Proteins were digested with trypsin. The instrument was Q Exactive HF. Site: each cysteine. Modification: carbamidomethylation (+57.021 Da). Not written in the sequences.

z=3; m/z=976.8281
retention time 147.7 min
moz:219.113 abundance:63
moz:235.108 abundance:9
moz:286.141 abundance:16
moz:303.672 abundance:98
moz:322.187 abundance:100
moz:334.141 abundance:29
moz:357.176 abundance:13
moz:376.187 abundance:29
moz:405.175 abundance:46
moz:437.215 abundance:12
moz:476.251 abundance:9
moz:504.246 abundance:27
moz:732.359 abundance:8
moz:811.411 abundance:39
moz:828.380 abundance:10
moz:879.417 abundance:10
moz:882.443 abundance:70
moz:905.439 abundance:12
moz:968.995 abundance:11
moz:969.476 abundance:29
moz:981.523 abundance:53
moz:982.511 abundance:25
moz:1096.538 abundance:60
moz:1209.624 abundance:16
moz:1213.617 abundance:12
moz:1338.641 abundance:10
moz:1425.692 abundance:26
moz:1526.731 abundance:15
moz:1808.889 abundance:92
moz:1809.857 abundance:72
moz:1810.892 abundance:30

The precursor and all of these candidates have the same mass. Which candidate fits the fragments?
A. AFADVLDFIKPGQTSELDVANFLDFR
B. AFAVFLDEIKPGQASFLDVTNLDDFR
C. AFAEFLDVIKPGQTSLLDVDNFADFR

Candidate A.

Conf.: near certain, 99%
Peak labels: 322.187 (y2), 437.215 (y3), 811.411 (y6), 882.443 (y7), 981.523 (y8), 1096.538 (y9), 1209.624 (y10), 1425.692 (y12), 1526.731 (y13), 1808.889 (y16), 968.995 (y17 2+), 219.113 (b2), 405.175 (b4), 504.246 (b5), 732.359 (b7), 879.417 (b8), 476.251 (a5), 286.141 (int. ADV), 334.141 (int. FAD), 376.187 (int. LDF)